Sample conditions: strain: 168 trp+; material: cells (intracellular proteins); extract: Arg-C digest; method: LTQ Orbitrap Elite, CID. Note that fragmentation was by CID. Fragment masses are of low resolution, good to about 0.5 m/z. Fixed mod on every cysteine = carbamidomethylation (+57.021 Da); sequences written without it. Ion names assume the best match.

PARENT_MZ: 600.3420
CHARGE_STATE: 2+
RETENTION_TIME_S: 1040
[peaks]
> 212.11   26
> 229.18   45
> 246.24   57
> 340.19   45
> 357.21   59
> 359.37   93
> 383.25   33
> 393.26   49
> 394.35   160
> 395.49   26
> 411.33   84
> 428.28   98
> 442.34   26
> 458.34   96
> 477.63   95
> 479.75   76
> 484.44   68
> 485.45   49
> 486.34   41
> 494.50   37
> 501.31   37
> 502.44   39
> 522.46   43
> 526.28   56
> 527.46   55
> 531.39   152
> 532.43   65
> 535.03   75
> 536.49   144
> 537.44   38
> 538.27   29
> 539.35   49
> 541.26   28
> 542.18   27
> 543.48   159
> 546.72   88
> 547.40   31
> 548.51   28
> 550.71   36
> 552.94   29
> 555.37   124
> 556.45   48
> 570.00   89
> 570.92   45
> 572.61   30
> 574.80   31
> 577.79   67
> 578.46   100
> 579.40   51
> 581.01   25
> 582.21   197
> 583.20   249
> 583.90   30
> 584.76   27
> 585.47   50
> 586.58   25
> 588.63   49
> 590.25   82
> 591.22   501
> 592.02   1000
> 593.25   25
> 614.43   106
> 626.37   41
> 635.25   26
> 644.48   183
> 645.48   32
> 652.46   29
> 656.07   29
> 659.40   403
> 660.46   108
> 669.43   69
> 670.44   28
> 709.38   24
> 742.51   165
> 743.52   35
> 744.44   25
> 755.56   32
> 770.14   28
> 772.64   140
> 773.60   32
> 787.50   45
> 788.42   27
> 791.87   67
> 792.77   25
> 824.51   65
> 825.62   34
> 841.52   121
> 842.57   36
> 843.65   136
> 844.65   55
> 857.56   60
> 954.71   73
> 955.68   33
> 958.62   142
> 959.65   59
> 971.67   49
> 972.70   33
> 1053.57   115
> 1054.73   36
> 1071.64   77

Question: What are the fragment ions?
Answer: 246.24 [y2]; 359.37 [y3]; 531.39 [y5]; 644.48 [y6]; 772.64 [y7]; 843.65 [y8]; 971.67 [y9]; 543.48 [y10^2]; 229.18 [b2]; 357.21 [b3]; 428.28 [b4]; 669.43 [b6]; 841.52 [b8]; 1053.57 [b10]; 755.56 [y7-NH3]; 212.11 [b2-NH3]; 340.19 [b3-NH3]; 411.33 [b4-NH3]; 539.35 [b5-NH3]; 652.46 [b6-NH3]; 824.51 [b8-NH3]; 591.22 [precursor-H2O^2]; 532.43 [y5 isotope]; 645.48 [y6 isotope]; 670.44 [b6 isotope]; 773.60 [y7 isotope]; 842.57 [b8 isotope]; 844.65 [y8 isotope]; 972.70 [y9 isotope]; 1054.73 [b10 isotope]

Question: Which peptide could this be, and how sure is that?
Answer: NNQAKIGDIVK
ID confidence: very high, 99%
Runners-up: none in contention

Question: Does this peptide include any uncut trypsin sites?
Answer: n = 1; after K5.

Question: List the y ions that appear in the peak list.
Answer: y2, y3, y5, y6, y7, y8, y9 and y10.

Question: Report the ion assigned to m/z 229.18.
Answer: The ion b2 gives the peak at m/z 229.18; it corresponds to the first 2 residues (NN), charge 1+.